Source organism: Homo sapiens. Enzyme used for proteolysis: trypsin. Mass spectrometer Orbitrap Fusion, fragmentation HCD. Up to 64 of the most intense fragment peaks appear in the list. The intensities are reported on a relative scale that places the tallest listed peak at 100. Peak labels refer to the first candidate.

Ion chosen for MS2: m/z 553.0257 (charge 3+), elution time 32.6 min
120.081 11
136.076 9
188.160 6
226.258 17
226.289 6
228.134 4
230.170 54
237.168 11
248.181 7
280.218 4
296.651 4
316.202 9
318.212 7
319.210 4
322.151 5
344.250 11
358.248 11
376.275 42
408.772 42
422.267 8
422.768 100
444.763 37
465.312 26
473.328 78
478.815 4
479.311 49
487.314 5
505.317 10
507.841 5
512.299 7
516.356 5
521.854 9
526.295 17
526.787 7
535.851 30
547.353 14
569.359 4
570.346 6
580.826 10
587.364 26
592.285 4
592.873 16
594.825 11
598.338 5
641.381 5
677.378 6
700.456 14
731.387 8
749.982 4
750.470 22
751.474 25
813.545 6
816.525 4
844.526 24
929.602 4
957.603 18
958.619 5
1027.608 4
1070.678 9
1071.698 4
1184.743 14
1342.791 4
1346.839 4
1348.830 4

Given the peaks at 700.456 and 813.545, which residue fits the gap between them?
Delta = 113.089; match: leucine or isoleucine (L/I) (residue mass 113.084).

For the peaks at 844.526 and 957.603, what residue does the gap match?
The interval measures 113.077 and matches leucine or isoleucine (L/I), residue mass 113.084.

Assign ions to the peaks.
y1 +K(tmt) = 376.275, y2 +P = 473.328, y2(2+) = 237.168, y3 +N = 587.364, y4 +I = 700.456, y5 +I = 813.545, b3(2+) +(tmt)-K(tmt)GA = 358.248, b4 +E = 844.526, b4(2+) = 422.768, b5 +I = 957.603, b5(2+) = 479.311, b6(2+) +I = 535.851, b7 +N = 1184.743, b7(2+) = 592.873, y3-H2O = 569.359, y3-NH3 = 570.346, p-NH3(3+) = 547.353, internal-IN = 228.134, tag ion = 230.170

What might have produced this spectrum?
(tmt)-K(tmt)GAEIINPK(tmt) (0.99)